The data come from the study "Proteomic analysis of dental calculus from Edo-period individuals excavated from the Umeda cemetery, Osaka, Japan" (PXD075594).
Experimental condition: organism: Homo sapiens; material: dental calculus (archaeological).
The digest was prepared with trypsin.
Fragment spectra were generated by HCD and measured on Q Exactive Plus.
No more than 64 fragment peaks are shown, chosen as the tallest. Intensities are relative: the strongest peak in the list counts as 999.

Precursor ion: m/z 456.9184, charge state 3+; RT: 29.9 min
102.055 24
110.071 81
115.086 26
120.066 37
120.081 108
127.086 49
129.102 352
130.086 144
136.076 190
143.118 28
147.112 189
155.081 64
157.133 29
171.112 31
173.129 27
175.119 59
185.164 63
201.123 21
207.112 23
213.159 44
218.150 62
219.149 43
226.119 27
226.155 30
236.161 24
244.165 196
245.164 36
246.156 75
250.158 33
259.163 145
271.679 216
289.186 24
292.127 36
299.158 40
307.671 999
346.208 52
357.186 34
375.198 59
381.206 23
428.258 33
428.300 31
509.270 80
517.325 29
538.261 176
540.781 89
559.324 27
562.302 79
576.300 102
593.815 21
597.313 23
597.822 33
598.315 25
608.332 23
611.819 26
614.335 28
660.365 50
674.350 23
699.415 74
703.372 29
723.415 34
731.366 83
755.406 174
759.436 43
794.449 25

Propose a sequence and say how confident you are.
1) VRRSN[+0.9840]FVYGAAK: 99%

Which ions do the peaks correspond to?
307.671: b5++, 129.102: y1-H2O, 136.076: imm Y, 147.112: y1, 755.406: y7, 130.086: y1-NH3, 120.081: b2-NH3++, 576.300: b10++, 540.781: b9++, 509.270: y5, 218.150: y2, 346.208: y4, 299.158: b5-NH3++, 292.127: int. YGA, 250.158: b4++, 614.335: b5, 611.819: b11++, 289.186: y3, 597.313: b5-NH3, 381.206: b6++, 201.123: y2-NH3